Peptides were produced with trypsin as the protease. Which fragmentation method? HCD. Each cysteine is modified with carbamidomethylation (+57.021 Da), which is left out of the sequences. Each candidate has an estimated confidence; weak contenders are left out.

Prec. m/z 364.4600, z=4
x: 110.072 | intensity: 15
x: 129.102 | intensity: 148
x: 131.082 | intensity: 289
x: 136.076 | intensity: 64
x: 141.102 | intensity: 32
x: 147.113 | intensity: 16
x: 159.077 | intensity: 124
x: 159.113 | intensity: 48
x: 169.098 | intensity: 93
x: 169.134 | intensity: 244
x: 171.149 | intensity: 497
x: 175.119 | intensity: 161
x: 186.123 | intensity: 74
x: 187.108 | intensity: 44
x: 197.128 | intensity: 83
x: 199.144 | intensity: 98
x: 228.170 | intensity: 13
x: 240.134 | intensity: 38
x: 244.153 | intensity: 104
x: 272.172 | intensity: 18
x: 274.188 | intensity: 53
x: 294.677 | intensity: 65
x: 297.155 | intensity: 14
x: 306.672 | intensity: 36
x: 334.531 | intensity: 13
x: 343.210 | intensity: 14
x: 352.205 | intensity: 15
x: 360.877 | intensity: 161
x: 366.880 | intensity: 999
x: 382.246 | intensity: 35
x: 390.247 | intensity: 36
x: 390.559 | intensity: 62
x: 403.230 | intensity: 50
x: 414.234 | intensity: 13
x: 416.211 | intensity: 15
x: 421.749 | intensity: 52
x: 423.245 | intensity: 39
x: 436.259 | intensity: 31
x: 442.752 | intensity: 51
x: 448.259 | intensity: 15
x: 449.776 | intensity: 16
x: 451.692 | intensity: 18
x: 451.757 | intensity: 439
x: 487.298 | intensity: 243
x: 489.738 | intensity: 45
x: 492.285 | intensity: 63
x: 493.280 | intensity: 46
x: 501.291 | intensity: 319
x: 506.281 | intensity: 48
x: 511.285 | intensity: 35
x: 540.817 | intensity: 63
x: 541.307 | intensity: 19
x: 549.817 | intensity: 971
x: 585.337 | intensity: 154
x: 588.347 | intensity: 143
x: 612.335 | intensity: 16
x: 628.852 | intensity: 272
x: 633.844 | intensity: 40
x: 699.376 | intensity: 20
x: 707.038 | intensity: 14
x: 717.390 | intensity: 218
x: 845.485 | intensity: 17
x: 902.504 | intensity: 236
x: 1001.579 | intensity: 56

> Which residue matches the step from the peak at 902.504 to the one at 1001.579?
Difference 99.075, in line with valine (V) (residue mass 99.068).

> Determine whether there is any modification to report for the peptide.
No modifications to list.

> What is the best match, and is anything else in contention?
VVSAPVGKETPSKR (prob. 90%)

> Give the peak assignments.
m/z 175.119: y1
m/z 390.247: y3
m/z 487.298: y4
m/z 244.153: y4++
m/z 588.347: y5
m/z 294.677: y5++
m/z 717.390: y6
m/z 845.485: y7
m/z 423.245: y7++
m/z 902.504: y8
m/z 451.757: y8++
m/z 1001.579: y9
m/z 501.291: y9++
m/z 334.531: y9+++
m/z 549.817: y10++
m/z 366.880: y10+++
m/z 585.337: y11++
m/z 390.559: y11+++
m/z 628.852: y12++
m/z 199.144: b2
m/z 699.376: y6-H2O
m/z 442.752: y8-H2O++
m/z 492.285: y9-H2O++
m/z 540.817: y10-H2O++
m/z 541.307: y10-NH3++
m/z 436.259: b5-H2O
m/z 171.149: a2
m/z 131.082: internal SA-CO
m/z 141.102: internal AP-CO
m/z 159.077: internal SA
m/z 159.113: internal VS-CO
m/z 169.098: internal AP
m/z 169.134: internal PV-CO
m/z 186.123: internal GK
m/z 187.108: internal VS
m/z 197.128: internal PV
m/z 382.246: internal PVGK
m/z 414.234: internal VGKE
m/z 511.285: internal PVGKE
m/z 612.335: internal PVGKET